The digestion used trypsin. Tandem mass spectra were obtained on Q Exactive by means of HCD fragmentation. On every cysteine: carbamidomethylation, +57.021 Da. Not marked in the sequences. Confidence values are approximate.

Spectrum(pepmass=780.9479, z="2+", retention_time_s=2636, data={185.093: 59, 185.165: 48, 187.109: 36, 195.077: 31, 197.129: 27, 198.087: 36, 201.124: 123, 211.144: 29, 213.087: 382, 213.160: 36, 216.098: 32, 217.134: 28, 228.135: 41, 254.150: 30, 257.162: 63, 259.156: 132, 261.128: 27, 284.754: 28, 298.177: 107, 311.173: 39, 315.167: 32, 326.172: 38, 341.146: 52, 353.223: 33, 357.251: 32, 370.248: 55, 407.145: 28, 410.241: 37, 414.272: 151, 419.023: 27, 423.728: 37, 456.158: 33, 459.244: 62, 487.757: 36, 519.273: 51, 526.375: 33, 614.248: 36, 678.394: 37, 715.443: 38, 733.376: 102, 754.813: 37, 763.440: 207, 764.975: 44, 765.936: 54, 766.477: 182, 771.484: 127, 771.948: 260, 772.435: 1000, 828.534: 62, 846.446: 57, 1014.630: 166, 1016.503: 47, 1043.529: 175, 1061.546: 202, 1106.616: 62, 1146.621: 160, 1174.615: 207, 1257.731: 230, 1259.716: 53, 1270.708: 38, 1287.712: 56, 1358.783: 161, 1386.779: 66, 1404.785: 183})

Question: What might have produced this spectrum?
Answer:
1) RFGGESVLAGSIIVR | 99%

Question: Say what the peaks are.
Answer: 772.435 -> prec-NH3++; 771.948 -> prec-H2O++; 1257.731 -> y13; 1174.615 -> b12; 1061.546 -> b11; 1404.785 -> y14; 1043.529 -> b11-H2O; 1014.630 -> y10; 1358.783 -> a14; 1146.621 -> a12; 201.124 -> int. SI; 733.376 -> b7; 1386.779 -> b14; 257.162 -> y2-NH3; 828.534 -> y8; 459.244 -> b9++; 846.446 -> b8; 1287.712 -> b13; 370.248 -> y3-NH3; 1259.716 -> a13; 185.165 -> int. VL-CO; 715.443 -> y7; 423.728 -> b8++; 198.087 -> int. AGS-H2O; 213.160 -> int. VL; 487.757 -> b10++; 187.109 -> int. SV; 216.098 -> int. AGS